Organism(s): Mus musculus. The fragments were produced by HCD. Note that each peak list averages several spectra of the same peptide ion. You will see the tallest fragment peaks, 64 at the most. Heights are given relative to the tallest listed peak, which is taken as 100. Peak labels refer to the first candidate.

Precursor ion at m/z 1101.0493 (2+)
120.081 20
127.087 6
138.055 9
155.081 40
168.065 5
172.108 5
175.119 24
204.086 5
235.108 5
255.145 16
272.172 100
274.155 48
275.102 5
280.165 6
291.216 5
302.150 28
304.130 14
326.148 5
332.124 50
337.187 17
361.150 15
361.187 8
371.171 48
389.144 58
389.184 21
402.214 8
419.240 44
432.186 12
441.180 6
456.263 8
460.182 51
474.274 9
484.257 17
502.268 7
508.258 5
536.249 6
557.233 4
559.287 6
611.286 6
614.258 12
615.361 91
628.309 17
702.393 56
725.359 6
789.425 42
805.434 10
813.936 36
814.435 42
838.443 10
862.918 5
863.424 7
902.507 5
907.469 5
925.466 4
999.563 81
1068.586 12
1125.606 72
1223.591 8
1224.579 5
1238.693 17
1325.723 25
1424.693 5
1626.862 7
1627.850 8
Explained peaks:
y1 +R: 175.119
y2 +P: 272.172
y3 +F: 419.240
y5 +PV: 615.361
y6 +S: 702.393
y7 +S: 789.425
y8 +L: 902.507
y9 +P: 999.563
y11 +GS(+79.97): 1223.591
y16^2: 862.918
y2-NH3: 255.145
y3-NH3: 402.214
y10-H3PO4: 1068.586
y11-H3PO4: 1125.606
y12-H3PO4: 1238.693
y13-H3PO4: 1325.723
y16-H3PO4: 1626.862
y16-H3PO4^2: 813.936
int PG-CO: 127.087
int PG: 155.081
int FS: 235.108
int PGF: 302.150
int PGFS: 389.184
int PGFSL: 502.268
int PGFSLG: 559.287
imm. F: 120.081
y16-H3PO4^2 M+1: 814.435
y16^2 M+1: 863.424
y11 M+1: 1224.579
y16-H3PO4 M+1: 1627.850
Likeliest peptide: (+144.10)-FGGAPGFSLGS(+79.97)PLSSPVFPR
Posterior probability: 0.99
Bonds covered: 10 of 19
Protein's organism: Mus musculus
Order not shown by the fragments: F1-A4, P5-L9, G10-S11, P16-V17